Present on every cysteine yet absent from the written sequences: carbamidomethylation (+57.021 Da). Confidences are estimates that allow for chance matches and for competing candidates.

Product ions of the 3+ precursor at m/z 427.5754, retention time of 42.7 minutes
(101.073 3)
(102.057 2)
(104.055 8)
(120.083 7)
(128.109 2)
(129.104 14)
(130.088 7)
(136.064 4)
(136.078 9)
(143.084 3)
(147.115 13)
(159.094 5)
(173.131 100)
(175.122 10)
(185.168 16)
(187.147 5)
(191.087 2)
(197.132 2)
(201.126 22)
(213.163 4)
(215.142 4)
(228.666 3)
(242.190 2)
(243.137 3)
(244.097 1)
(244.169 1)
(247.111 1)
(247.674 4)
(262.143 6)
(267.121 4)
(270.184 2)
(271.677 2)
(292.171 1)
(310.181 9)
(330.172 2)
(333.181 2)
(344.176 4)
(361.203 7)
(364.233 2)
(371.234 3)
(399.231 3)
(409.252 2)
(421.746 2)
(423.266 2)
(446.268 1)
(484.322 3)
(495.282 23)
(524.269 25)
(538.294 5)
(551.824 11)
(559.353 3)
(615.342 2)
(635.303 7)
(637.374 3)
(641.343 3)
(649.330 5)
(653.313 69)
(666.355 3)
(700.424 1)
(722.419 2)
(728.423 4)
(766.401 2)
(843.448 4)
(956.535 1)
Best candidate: LKEIMQDIYK - 0.90
Mods: none
Elemental formula: C58H97N13O17S
Monoisotopic mass: 1279.6846 Da
Error: +15.4 ppm
Bond coverage: 8 of 9
Protein match: Glutamate dehydrogenase (gdhA, A0A1D2LUZ6)
Precursor neutral mass: 1279.704 Da
Order not fixed by the main ion series: L1-K2
Annotated peaks: [(129.104, "y1-H2O+"), (147.115, "y1+"), (136.078, "imm(Y)"), (310.181, "y2+"), (104.055, "imm(M)"), (130.088, "y1-NH3+"), (538.294, "y4+"), (649.330, "y5-NH3+"), (371.234, "b3+"), (666.355, "y5+"), (484.322, "b4+"), (101.073, "imm(Q)"), (423.266, "y3+"), (242.190, "b2+"), (102.057, "imm(E)"), (292.171, "y2-H2O+")]

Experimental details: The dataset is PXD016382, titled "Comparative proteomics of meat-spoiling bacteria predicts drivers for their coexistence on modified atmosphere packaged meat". Recorded for this sample: material: bacterial cells; medium: meat simulation medium; time: exponential growth phase. Digestion: trypsin. Setup: Q Exactive HF-X, HCD.